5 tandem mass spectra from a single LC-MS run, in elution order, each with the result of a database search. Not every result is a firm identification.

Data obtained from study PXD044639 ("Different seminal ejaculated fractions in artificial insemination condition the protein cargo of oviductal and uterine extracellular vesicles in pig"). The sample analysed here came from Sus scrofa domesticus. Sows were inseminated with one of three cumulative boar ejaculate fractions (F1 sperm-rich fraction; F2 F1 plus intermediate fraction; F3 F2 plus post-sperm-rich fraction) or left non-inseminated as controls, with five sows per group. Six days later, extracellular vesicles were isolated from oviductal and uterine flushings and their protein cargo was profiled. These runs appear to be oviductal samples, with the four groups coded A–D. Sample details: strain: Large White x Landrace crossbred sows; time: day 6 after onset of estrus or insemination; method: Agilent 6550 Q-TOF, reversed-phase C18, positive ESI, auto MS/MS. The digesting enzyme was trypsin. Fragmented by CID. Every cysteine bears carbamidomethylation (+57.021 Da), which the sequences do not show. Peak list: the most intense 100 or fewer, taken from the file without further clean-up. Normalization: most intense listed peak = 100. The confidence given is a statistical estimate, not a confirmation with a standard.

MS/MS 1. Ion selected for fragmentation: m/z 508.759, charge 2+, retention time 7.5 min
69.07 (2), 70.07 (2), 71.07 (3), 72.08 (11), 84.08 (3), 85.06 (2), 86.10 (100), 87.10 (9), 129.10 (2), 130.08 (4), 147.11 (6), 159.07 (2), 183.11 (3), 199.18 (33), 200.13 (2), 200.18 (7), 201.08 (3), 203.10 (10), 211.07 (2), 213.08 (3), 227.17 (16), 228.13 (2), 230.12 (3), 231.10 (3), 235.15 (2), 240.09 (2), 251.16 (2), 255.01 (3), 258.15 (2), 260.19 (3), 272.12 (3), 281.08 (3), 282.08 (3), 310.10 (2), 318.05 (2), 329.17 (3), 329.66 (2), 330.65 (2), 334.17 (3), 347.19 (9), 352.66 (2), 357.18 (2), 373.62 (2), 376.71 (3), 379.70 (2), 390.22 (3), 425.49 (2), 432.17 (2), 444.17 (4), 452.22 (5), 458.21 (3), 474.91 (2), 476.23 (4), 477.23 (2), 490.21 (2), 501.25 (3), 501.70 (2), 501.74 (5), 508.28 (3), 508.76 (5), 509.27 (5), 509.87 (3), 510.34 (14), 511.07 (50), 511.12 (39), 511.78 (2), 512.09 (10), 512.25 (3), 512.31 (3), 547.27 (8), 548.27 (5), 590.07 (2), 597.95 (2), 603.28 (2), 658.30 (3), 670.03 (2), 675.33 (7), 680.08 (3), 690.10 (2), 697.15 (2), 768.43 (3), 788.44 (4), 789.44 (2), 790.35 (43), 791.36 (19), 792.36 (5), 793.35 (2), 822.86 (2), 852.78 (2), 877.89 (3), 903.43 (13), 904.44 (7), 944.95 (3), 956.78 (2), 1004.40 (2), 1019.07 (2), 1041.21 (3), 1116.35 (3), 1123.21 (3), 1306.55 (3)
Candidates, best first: {"ILDQAEAEK": 0.99}
Calculated monoisotopic mass: 1015.5186 Da
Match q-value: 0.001
Peak labels: [(86.10, "immonium L/I"), (790.35, "y7"), (199.18, "a2"), (791.36, "y7 M+1"), (227.17, "b2"), (903.43, "y8"), (87.10, "immonium L/I M+1"), (347.19, "y3"), (547.27, "y5"), (904.44, "y8 M+1"), (675.33, "y6"), (200.18, "a2 M+1"), (147.11, "y1"), (792.36, "y7 M+2"), (508.76, "precursor(2+)"), (548.27, "y5 M+1"), (452.22, "y8(2+)"), (509.27, "precursor(2+) M+1"), (444.17, "int. DQAE"), (130.08, "y1-NH3"), (476.23, "y4"), (458.21, "y4-H2O"), (84.08, "immonium K-NH3"), (329.17, "y6-H2O(2+)"), (658.30, "y6-NH3"), (272.12, "int. AEA"), (793.35, "y7 M+3"), (477.23, "y4 M+1"), (129.10, "y1-H2O"), (258.15, "y2-H2O")]

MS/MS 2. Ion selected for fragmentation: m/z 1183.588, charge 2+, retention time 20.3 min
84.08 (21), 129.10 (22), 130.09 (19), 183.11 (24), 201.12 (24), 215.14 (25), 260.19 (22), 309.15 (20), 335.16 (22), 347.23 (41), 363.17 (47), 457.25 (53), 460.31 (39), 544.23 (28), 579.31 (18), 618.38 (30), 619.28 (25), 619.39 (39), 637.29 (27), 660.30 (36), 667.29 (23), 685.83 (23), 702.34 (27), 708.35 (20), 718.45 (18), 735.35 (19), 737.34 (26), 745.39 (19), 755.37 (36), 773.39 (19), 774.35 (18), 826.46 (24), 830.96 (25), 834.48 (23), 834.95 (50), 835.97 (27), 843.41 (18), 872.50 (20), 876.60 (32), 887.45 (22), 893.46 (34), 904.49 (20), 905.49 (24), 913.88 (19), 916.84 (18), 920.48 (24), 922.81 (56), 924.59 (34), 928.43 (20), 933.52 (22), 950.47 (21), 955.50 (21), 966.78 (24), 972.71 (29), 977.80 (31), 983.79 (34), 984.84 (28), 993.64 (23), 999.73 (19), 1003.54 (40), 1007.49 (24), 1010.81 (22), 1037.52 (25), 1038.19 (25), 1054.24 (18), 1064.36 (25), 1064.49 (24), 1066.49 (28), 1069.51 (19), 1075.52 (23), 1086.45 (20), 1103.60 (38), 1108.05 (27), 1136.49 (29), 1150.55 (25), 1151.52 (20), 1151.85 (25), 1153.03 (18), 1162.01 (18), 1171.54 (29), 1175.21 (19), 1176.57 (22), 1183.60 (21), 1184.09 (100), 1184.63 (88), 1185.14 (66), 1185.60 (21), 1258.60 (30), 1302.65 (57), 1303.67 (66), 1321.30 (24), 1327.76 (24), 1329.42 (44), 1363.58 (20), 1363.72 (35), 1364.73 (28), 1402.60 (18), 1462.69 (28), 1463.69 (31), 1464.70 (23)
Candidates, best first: {"EVTFNSLLCPSDAGASEQLSLK": 0.90}
Calculated monoisotopic mass: 2365.1471 Da
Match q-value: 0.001
Peak labels: [(1303.67, "y13 M+1"), (1302.65, "y13"), (347.23, "y3"), (1003.54, "y10"), (460.31, "y4"), (660.30, "b6-H2O"), (1463.69, "y14 M+1"), (1462.69, "y14"), (201.12, "a2"), (1064.49, "b9"), (1464.70, "y14 M+2"), (887.45, "b8-NH3"), (129.10, "y1-H2O"), (260.19, "y2"), (84.08, "immonium K-NH3"), (904.49, "b8"), (773.39, "b7-H2O"), (130.09, "y1-NH3"), (1069.51, "y20(2+)"), (774.35, "b7-NH3")]

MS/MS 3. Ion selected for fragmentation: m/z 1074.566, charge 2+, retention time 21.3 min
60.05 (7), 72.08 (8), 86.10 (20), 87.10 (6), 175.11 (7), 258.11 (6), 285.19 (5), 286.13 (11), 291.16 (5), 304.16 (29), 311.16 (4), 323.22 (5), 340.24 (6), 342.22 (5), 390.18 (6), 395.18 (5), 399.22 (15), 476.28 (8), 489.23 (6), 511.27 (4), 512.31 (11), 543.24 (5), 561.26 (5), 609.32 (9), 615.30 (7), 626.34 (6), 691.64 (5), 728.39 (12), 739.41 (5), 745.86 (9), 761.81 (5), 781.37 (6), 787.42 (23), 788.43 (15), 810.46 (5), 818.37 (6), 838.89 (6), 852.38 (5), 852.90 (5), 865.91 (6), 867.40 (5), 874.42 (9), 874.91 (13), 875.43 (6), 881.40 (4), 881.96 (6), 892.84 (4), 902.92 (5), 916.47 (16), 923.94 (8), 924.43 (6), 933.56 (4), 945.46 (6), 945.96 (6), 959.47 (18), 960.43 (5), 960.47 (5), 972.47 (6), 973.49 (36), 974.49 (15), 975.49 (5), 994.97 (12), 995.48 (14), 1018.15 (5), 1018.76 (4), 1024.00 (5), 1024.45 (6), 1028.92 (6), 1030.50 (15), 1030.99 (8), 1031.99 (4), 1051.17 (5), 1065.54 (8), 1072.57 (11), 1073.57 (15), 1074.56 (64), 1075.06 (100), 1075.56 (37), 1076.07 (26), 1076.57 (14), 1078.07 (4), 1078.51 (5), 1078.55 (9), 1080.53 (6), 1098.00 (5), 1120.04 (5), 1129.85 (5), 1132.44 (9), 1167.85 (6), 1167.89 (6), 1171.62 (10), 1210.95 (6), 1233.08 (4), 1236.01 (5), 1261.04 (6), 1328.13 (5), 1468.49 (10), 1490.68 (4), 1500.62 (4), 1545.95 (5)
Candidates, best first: {"DGLILNIASTGIHDLPVDER": 0.90}
Calculated monoisotopic mass: 2147.1222 Da
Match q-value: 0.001
Peak labels: [(1075.06, "precursor(2+) M+1"), (1074.56, "precursor(2+)"), (1075.56, "precursor(2+) M+2"), (304.16, "y2"), (1076.07, "precursor(2+) M+3"), (86.10, "immonium L/I"), (399.22, "b4"), (728.39, "y6"), (512.31, "b5"), (286.13, "b3"), (609.32, "b6-NH3"), (72.08, "immonium V"), (1065.54, "precursor-H2O(2+)"), (615.30, "y5"), (175.11, "y1"), (626.34, "b6"), (810.46, "b8"), (739.41, "b7")]

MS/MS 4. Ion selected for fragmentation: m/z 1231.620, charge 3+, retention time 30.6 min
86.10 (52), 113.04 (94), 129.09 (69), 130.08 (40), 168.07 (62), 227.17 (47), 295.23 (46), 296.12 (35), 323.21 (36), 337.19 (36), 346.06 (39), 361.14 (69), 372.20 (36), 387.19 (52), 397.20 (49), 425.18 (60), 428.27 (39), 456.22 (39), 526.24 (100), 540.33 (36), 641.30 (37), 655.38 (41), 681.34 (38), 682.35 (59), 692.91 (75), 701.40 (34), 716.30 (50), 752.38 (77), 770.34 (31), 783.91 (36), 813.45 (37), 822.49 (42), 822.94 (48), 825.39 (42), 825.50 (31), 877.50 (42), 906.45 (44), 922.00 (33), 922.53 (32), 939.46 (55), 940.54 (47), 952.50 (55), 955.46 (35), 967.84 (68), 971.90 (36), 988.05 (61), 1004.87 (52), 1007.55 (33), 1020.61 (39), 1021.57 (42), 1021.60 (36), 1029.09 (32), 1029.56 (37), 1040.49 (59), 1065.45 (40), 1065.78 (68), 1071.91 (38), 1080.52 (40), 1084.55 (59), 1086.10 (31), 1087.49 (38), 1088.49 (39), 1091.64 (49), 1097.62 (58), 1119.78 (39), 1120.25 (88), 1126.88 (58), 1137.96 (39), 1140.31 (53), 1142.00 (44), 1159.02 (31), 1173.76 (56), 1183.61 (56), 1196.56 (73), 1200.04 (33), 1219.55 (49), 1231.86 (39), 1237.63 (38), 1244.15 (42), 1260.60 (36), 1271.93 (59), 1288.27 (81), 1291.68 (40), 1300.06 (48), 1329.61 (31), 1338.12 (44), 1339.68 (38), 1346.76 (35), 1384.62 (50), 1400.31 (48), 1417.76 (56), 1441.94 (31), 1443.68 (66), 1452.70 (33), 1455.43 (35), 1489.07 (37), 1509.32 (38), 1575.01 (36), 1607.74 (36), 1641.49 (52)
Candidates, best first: {"ILIPGINEAVAPLTEEELALYDQIDFDLAEYSK": 0.60}
Peak labels: [(526.24, "y4"), (1196.56, "y20(2+)"), (1443.68, "y12"), (86.10, "immonium L/I"), (1091.64, "b11"), (397.20, "y3"), (825.39, "y7"), (1020.61, "b10"), (1088.49, "y9 M+1"), (1087.49, "y9"), (1021.60, "b10 M+1")]

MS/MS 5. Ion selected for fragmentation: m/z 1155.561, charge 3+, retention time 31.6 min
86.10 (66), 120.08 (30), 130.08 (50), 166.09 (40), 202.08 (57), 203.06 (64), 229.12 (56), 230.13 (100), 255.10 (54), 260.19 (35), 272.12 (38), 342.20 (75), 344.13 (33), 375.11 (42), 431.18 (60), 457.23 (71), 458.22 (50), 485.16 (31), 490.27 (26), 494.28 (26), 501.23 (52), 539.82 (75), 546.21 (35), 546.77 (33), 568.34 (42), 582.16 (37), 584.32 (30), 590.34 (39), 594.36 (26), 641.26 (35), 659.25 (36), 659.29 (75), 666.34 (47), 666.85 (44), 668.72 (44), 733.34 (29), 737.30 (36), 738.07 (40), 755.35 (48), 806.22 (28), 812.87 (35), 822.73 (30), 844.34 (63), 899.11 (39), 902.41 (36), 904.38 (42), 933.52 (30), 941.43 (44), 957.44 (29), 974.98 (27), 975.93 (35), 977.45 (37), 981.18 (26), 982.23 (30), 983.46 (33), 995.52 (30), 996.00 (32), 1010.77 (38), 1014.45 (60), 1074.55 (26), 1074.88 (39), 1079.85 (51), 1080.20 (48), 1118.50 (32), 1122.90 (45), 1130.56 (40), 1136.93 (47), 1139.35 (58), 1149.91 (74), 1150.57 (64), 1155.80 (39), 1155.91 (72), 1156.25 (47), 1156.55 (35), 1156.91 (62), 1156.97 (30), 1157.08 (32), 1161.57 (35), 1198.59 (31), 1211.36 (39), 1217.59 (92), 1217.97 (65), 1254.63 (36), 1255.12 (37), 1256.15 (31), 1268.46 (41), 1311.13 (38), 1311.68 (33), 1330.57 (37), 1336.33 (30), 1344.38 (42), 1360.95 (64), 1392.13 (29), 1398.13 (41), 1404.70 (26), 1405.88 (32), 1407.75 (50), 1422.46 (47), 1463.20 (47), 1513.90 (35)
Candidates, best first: {"LDLDSDGQLDFQEFLNLIGGLAIACHDSFIK": 0.90}
Calculated monoisotopic mass: 3463.6970 Da
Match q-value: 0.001
Peak labels: [(342.20, "b3"), (659.29, "b6"), (1149.91, "precursor-NH3(3+)"), (457.23, "b4"), (86.10, "immonium L/I"), (229.12, "b2"), (130.08, "y1-NH3"), (666.34, "y12(2+)"), (1330.57, "b12-NH3"), (977.45, "y8"), (1255.12, "y22(2+) M+1"), (1254.63, "y22(2+)"), (260.19, "y2"), (1161.57, "y10"), (120.08, "immonium F"), (957.44, "b9")]